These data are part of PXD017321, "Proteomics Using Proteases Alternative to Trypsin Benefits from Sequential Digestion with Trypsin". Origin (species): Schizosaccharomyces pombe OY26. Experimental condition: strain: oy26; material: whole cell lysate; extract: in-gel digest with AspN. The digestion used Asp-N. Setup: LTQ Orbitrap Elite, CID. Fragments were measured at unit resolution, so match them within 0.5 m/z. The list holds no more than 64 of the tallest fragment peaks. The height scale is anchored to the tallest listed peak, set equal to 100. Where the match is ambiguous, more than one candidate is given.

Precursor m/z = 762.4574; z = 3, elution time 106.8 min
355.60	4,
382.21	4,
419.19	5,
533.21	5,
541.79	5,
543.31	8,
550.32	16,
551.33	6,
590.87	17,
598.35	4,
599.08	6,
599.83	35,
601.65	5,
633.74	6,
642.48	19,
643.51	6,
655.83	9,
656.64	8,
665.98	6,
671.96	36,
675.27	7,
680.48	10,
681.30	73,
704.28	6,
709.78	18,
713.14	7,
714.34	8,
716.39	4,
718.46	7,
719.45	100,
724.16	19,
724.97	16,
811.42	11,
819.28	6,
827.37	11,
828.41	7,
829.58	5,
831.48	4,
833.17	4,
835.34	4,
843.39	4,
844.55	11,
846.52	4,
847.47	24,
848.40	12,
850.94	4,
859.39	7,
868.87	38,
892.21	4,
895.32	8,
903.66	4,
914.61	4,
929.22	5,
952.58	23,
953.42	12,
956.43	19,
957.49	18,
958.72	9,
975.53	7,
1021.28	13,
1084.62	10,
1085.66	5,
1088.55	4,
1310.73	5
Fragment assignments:
y3 382.21
y5 550.32
y5 13C 551.33
b10 2+ 599.83
b11 2+ 655.83
b18 3+ 681.30
b6 714.34
y19 3+ 724.16
b7 827.37
b7 13C 828.41
y8 847.47
y8 13C 848.40
b15 2+ 868.87
b17 2+ 952.58
b8 956.43
y9 975.53
b18 2+ 1021.28
b9 1084.62
y10 1088.55
b11 1310.73
Likeliest peptide: DLRSEILEKIIKPTVPAHLL
Estimated confidence: 0.99
Elemental formula: C105H181N27O29; Error: -0.6 ppm; Share of listed intensity explained: 43%; Backbone bonds with an ion: 11 of 19; Taxon: Schizosaccharomyces pombe; Neutral mass: 2284.350 Da; Residues whose order the peaks leave open: L2-I6, P13-V15, P16-A17